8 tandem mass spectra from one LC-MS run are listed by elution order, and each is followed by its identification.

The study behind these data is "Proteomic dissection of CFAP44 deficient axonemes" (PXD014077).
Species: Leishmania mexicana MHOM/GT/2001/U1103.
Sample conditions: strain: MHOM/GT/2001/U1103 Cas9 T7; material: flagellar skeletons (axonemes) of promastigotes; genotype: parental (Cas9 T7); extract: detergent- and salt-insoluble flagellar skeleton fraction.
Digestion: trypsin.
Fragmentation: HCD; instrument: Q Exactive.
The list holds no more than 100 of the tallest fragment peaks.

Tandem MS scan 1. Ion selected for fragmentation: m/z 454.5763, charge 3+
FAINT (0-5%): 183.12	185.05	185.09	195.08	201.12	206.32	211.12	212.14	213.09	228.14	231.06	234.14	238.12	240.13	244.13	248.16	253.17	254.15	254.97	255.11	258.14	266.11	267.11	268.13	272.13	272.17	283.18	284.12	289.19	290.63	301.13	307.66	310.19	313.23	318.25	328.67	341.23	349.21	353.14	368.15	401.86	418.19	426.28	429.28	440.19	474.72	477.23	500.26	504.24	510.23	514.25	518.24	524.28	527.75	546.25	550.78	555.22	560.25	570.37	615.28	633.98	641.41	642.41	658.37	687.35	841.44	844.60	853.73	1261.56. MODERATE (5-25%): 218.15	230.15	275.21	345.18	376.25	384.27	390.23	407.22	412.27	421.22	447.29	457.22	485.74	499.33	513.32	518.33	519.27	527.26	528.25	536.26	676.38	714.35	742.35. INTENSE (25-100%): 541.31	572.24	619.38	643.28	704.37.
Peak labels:
- 218.15: y2
- 289.19: y3
- 390.23: y4
- 519.27: y5
- 328.67: y6^2
- 474.72: y8^2
- 510.23: y9^2
- 228.14: b2
- 341.23: b3
- 412.27: b4
- 541.31: b5
- 704.37: b6
- 841.44: b7
- 421.22: b7^2
- 485.74: b8^2
- 536.26: b9^2
- 201.12: y2-NH3
- 211.12: b2-NH3
- 524.28: b5-NH3
- 687.35: b6-NH3
- 477.23: b8-NH3^2
- 527.26: b9-H2O^2
- 527.75: b9-NH3^2
- 313.23: a3
- 384.27: a4
- 676.38: a6
- 244.13: int TAA
- 368.15: int HET
- 528.25: b9-NH3^2 M+1
Shortlist:
  RAIAEYHETAAK as its M+2 isotope, confident, 99%
Modified residues: none
Backbone bonds with an ion: 9 of 11
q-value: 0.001
Residues the ladder does not order: R1-A2, A11-K12

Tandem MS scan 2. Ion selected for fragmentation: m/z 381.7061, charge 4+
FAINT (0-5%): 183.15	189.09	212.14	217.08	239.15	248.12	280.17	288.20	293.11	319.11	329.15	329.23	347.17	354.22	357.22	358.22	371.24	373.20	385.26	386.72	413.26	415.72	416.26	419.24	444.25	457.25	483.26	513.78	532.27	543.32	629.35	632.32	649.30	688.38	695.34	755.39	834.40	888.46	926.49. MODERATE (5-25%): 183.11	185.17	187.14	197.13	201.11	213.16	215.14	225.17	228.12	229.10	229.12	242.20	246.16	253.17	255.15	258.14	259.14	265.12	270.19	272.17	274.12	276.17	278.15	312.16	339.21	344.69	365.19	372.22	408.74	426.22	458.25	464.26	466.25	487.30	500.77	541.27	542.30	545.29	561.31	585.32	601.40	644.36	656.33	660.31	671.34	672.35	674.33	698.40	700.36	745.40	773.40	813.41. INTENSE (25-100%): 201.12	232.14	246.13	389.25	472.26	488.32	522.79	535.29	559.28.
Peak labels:
- 280.17: y4^2
- 688.38: y5
- 344.69: y5^2
- 426.22: y6^2
- 270.19: b2
- 357.22: b3
- 444.25: b4
- 559.28: b5
- 413.26: y3-NH3
- 542.30: y4-NH3
- 671.34: y5-NH3
- 834.40: y6-NH3
- 253.17: b2-NH3
- 339.21: b3-H2O
- 541.27: b5-H2O
- 242.20: a2
- 329.23: a3
- 416.26: a4
Shortlist:
  RISSDIYEEVRR as its M+1 isotope, fairly confident, 90%
Modified residues: none
Backbone bonds with an ion: 7 of 11
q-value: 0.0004
Residues the ladder does not order: R1-I2, E9-R12

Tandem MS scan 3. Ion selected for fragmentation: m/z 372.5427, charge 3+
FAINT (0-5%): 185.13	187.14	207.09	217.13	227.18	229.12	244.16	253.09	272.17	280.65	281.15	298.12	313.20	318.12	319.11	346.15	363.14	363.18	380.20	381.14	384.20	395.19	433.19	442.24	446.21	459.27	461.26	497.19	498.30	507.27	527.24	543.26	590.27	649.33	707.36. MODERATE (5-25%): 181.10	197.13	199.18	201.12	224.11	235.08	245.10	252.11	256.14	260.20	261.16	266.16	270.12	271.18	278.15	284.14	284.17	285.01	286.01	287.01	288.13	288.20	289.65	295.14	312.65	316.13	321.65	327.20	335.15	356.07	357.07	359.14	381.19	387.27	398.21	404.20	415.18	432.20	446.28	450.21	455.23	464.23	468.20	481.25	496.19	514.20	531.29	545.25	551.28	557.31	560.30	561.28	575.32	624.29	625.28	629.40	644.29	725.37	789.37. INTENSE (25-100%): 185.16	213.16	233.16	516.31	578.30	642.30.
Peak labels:
- 284.17: y2
- 398.21: y3
- 545.25: y4
- 642.30: y5
- 321.65: y5^2
- 789.37: y6
- 395.19: y6^2
- 213.16: b2
- 266.16: y2-H2O
- 380.20: y3-H2O
- 381.19: y3-NH3
- 481.25: y4-CH4SO
- 527.24: y4-H2O
- 578.30: y5-CH4SO
- 625.28: y5-NH3
- 289.65: y5-CH4SO^2
- 725.37: y6-CH4SO
- 185.16: a2
- 359.14: int PM(+15.99)N
- 496.19: int PM(+15.99)NH
Shortlist:
  LVLFPM(+15.99)NHK as its M+1 isotope, confident, 99%
Modified residues: oxidation on M6
Backbone bonds with an ion: 6 of 8
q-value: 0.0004
Residues the ladder does not order: L1-V2, H8-K9

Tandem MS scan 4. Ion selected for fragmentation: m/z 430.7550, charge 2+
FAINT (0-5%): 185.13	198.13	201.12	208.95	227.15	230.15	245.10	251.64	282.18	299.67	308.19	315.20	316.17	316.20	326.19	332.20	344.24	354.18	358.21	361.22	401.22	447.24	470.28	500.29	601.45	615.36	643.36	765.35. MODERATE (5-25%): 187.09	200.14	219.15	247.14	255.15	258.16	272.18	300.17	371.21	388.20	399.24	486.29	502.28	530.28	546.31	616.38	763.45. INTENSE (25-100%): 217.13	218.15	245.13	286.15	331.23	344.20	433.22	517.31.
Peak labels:
- 218.15: y2
- 331.23: y3
- 517.31: y4
- 616.38: y5
- 763.45: y6
- 245.13: b2
- 344.20: b3
- 530.28: b4
- 643.36: b5
- 200.14: y2-H2O
- 201.12: y2-NH3
- 500.29: y4-NH3
- 326.19: b3-H2O
- 217.13: a2
- 316.20: a3
- 502.28: a4
- 615.36: a5
- 185.13: int LA
- 219.15: int FV-CO
- 247.14: int FV
- 258.16: int VW-CO
- 272.18: int WL-CO
- 286.15: int VW
- 300.17: int WL
- 371.21: int WLA
- 399.24: int VWL
- 433.22: int FVW
- 470.28: int VWLA
- 546.31: int FVWL
Shortlist:
  PFVWLAK, confident, 98%
Modified residues: none
Backbone bonds with an ion: 5 of 6
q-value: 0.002
Residues the ladder does not order: A6-K7

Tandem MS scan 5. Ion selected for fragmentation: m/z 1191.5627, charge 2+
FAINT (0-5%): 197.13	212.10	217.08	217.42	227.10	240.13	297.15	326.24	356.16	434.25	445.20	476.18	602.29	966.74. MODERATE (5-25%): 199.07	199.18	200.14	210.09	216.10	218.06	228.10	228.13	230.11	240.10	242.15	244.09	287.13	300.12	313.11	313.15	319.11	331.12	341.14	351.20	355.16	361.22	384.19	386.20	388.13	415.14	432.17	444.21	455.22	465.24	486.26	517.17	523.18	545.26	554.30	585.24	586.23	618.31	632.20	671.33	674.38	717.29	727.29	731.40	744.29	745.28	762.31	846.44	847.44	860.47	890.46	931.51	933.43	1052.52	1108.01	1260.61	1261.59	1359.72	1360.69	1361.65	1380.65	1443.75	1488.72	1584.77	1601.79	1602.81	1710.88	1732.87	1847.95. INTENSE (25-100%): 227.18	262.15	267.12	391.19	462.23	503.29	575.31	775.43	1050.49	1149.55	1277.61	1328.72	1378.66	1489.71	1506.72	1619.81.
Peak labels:
- 262.15: y2
- 391.19: y3
- 462.23: y4
- 575.31: y5
- 674.38: y6
- 775.43: y7
- 890.46: y8
- 1050.49: y9
- 1149.55: y10
- 1277.61: y11
- 1378.66: y12
- 1506.72: y13
- 1619.81: y14
- 1732.87: y15
- 218.06: b2
- 319.11: b3
- 762.31: b7
- 445.20: y4-NH3
- 1361.65: y12-NH3
- 1488.72: y13-H2O
- 1489.71: y13-NH3
- 1601.79: y14-H2O
- 388.13: b4-H2O
- 517.17: b5-H2O
- 632.20: b6-NH3
- 744.29: b7-H2O
- 745.28: b7-NH3
- 199.07: int SE-H2O
- 199.18: int LL-CO
- 200.14: int NL-CO
- 212.10: int QT-H2O
- 216.10: int EN-CO
- 217.08: int SE
- 227.18: int LL
- 228.13: int NL
- 230.11: int QT
- 242.15: int LQ
- 244.09: int EN
- 313.11: int SEN-H2O
- 331.12: int SEN
- 432.17: int TSEN
- 444.21: int SENL
- 476.18: int VC(+57.02)DT
Shortlist:
  GC(+57.02)TSENLLQTQVC(+57.02)DTVLAESR as its M+1 isotope, confident, 99%
Modified residues: carbamidomethylation on C2 and carbamidomethylation on C13
Backbone bonds with an ion: 16 of 20
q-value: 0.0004
Residues the ladder does not order: G1-C2, S4-N6, S20-R21

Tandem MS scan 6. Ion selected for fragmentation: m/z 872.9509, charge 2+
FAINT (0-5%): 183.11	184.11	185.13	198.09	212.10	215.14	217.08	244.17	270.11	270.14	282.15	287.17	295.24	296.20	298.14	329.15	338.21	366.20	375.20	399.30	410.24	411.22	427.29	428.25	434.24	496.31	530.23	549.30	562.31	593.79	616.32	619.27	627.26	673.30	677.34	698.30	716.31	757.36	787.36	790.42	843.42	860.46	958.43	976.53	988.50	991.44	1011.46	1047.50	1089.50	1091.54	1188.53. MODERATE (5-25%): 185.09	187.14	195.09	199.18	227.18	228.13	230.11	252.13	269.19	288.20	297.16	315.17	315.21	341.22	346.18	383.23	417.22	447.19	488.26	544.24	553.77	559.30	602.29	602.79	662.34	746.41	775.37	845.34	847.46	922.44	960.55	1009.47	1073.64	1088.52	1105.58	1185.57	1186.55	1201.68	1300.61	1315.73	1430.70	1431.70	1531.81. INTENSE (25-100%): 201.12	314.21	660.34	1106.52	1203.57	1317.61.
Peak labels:
- 346.18: y4
- 417.22: y5
- 488.26: y6
- 559.30: y7
- 660.34: y8
- 775.37: y9
- 922.44: y10
- 1009.47: y11
- 1106.52: y12
- 553.77: y12^2
- 1203.57: y13
- 602.29: y13^2
- 1317.61: y14
- 1430.70: y15
- 201.12: b2
- 314.21: b3
- 427.29: b4
- 329.15: y4-NH3
- 757.36: y9-H2O
- 1088.52: y12-H2O
- 1089.50: y12-NH3
- 1185.57: y13-H2O
- 1186.55: y13-NH3
- 183.11: b2-H2O
- 296.20: b3-H2O
- 399.30: a4
- 184.11: int NP-CO
- 185.09: int PS
- 199.18: int LL-CO
- 212.10: int NP
- 217.08: int DT
- 227.18: int LL
- 228.13: int IN
- 282.15: int PPS
- 315.17: int TAAA
- 341.22: int LIN
- 447.19: int PSFD
- 544.24: int PPSFD
- 619.27: int PSFDTA
- 602.79: y13^2 M+1
- 1431.70: y15 M+1
Shortlist:
  SLLINPPSFDTAAAGGGR as its M+1 isotope, fairly confident, 90%
Modified residues: none
Backbone bonds with an ion: 13 of 17
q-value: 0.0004
Residues the ladder does not order: S1-L2, G15-R18

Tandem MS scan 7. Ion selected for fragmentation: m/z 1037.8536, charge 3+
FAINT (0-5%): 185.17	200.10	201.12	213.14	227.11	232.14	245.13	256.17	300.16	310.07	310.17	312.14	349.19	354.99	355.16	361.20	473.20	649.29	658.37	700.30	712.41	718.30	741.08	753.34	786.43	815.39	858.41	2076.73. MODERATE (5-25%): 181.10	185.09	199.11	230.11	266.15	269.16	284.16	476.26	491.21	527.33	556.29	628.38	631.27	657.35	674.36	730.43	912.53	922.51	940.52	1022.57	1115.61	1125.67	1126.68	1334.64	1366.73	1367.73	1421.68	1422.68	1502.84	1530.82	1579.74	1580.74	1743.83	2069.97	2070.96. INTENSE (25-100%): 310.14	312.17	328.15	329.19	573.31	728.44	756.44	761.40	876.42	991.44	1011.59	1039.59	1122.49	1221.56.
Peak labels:
- 232.14: y2
- 329.19: y3
- 476.26: y4
- 573.31: y5
- 674.36: y6
- 761.40: y7
- 876.42: y8
- 991.44: y9
- 1122.49: y10
- 1221.56: y11
- 1334.64: y12
- 1421.68: y13
- 1579.74: y15
- 2069.97: y19
- 527.33: b5
- 628.38: b6
- 756.44: b7
- 940.52: b9
- 1039.59: b10
- 1366.73: b13
- 312.17: y3-NH3
- 556.29: y5-NH3
- 858.41: y8-H2O
- 227.11: b2-NH3
- 922.51: b9-H2O
- 1022.57: b10-NH3
- 728.44: a7
- 912.53: a9
- 1011.59: a10
- 181.10: int PT-H2O
- 185.09: int PS
- 199.11: int PT
- 201.12: int SL
- 230.11: int TQ
- 245.13: int PF
- 266.15: int PSV-H2O
- 284.16: int PSV
- 310.14: int PTE-H2O
- 328.15: int PTE
- 491.21: int PTEY
- 649.29: int PTEYGT
- 1367.73: b13 M+1
- 1422.68: y13 M+1
- 1580.74: y15 M+1
- 2070.96: y19 M+1
Shortlist:
  SRGLLTQPSVPTEYGTSLVMDDSTPFPGR as its M+3 isotope, confident, 99%
Modified residues: none
Backbone bonds with an ion: 19 of 28
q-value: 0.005
Residues the ladder does not order: S1-L5, P8-S9, P11-E13, G15-T16, G28-R29

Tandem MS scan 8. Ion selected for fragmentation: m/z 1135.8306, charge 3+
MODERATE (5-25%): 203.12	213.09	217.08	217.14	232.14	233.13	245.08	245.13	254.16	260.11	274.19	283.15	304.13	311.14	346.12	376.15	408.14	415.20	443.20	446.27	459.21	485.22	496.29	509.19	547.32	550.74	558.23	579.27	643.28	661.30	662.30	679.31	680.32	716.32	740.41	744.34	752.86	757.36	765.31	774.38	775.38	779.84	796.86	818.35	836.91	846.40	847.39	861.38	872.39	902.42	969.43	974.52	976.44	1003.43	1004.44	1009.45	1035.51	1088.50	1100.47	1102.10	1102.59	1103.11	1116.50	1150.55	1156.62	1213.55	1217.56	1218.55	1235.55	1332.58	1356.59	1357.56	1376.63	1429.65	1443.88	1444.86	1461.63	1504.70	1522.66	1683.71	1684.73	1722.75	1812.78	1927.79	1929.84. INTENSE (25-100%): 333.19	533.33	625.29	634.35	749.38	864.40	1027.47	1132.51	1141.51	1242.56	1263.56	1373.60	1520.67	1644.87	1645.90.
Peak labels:
- 232.14: y2
- 333.19: y3
- 446.27: y4
- 547.32: y5
- 634.35: y6
- 749.38: y7
- 864.40: y8
- 1027.47: y9
- 1141.51: y10
- 1242.56: y11
- 1373.60: y12
- 1520.67: y13
- 1683.71: y14
- 1812.78: y15
- 1927.79: y16
- 1429.65: y25^2
- 376.15: b3
- 818.35: b7
- 1004.44: b9
- 1132.51: b11
- 1263.56: b12
- 1376.63: b13
- 796.86: b15^2
- 861.38: b16^2
- 846.40: y8-H2O
- 847.39: y8-NH3
- 1009.45: y9-H2O
- 1356.59: y12-NH3
- 558.23: b11-NH3^2
- 233.13: a2
- 1235.55: a12
- 213.09: int PN(+0.98)
- 217.08: int TD
- 217.14: int ML-CO
- 245.08: int DE
- 245.13: int ML
- 260.11: int GAM
- 283.15: int YF-CO
- 311.14: int YF
- 346.12: int TDE
- 408.14: int DEY
- 459.21: int LTDE
- 509.19: int TDEY
Shortlist:
  YPN(+0.98)GNRDSVGAMLTDEYFMTNYDDSTITGR as its M+1 isotope, fairly confident, 85%
  something else, doubtful, 15%
Modified residues: deamidation on N3
Backbone bonds with an ion: 22 of 29
Residues the ladder does not order: Y1-N3, G4-N5, R6-D7, S8-V9, G10-A11, G29-R30